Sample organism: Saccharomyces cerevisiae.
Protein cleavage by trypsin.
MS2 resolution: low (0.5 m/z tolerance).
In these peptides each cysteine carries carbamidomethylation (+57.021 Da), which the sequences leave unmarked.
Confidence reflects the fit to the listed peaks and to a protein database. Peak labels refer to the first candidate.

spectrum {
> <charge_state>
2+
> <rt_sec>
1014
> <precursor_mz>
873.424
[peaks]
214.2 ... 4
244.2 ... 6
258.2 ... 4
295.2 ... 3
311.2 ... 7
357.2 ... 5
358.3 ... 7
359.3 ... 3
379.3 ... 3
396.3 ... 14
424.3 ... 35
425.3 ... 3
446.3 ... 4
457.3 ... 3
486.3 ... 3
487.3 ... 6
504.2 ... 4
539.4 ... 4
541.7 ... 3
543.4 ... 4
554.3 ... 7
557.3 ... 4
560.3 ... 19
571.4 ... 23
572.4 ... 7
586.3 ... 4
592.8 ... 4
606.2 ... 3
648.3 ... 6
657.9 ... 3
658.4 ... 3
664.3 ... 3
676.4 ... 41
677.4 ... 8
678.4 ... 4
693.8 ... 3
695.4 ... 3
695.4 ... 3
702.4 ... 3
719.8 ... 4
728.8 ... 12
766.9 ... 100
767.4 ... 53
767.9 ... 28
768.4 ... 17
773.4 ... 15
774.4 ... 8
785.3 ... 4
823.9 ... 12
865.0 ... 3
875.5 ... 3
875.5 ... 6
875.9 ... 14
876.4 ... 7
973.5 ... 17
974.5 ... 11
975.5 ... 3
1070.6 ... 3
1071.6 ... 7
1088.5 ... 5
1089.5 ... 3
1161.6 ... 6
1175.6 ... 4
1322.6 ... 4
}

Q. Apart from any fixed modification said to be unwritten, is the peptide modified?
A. No, there is none to report.

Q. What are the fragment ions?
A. b2 = 214.2, y2 = 244.2, b3 = 311.2, y3 = 359.3, a4 = 396.3, b4 = 424.3, b4 iso1 = 425.3, y9^2+ = 487.3, y4-H2O = 504.2, a5 = 543.4, b5-NH3 = 554.3, b5 = 571.4, b5 iso1 = 572.4, y6 = 676.4, y6 iso1 = 677.4, y14^2+ = 766.9, b7 = 773.4, b7 iso1 = 774.4, y15^2+ = 823.9, y8 = 876.4, y9 = 973.5, y9 iso1 = 974.5, y10-NH3 = 1071.6, y10 = 1088.5, y10 iso1 = 1089.5, y11 = 1175.6, y12 = 1322.6

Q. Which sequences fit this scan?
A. {"VNPIFSDPEAPGYDPK": 0.99}

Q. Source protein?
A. Pleiotropic ABC efflux transporter of multiple drugs (PDR5, P33302), residues 79 to 94.

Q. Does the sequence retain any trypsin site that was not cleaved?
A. None were missed.

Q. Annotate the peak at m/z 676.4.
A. The ion observed at m/z 676.4 is y6. It represents the last 6 residues (PGYDPK), charge 1+.